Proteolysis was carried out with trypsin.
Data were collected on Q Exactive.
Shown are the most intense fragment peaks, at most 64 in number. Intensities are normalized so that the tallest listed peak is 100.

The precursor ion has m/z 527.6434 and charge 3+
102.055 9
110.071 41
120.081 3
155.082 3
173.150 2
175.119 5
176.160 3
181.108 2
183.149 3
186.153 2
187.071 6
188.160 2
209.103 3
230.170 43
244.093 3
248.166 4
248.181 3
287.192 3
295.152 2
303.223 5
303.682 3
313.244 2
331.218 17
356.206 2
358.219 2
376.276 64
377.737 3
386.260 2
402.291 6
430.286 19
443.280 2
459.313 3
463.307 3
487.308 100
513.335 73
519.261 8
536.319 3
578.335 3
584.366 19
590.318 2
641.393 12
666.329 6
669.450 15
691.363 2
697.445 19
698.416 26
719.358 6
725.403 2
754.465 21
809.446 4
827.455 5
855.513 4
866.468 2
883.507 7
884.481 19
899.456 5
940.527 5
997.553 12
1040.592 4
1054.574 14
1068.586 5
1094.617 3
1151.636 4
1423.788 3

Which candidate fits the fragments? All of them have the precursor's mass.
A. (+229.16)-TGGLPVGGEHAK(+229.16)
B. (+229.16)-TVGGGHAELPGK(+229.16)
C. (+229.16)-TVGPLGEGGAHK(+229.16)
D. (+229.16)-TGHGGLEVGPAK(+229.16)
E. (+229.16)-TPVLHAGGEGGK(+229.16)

C fits best. Counting the matched b and y ions gives 6 for A, 7 for B, 18 for C, 2 for D and 3 for E.

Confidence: very strong, 99%
Peak labels:
487.308 → b3
513.335 → y2
376.276 → y1
230.170 → whole tag
110.071 → imm H
698.416 → y5
754.465 → b6
584.366 → b4
430.286 → b2
884.481 → y7
697.445 → b5
331.218 → b1
669.450 → a5
641.393 → y4
997.553 → b9
102.055 → imm E
883.507 → b7
402.291 → a2
187.071 → internal GE
1068.586 → b10
940.527 → b8
303.223 → a1
827.455 → y6
1151.636 → y10
809.446 → y6-H2O
1040.592 → a10
855.513 → a7
244.093 → internal GEG
209.103 → internal AH
459.313 → a3
1094.617 → y9
155.082 → internal GP
181.108 → internal AH-CO
866.468 → y7-H2O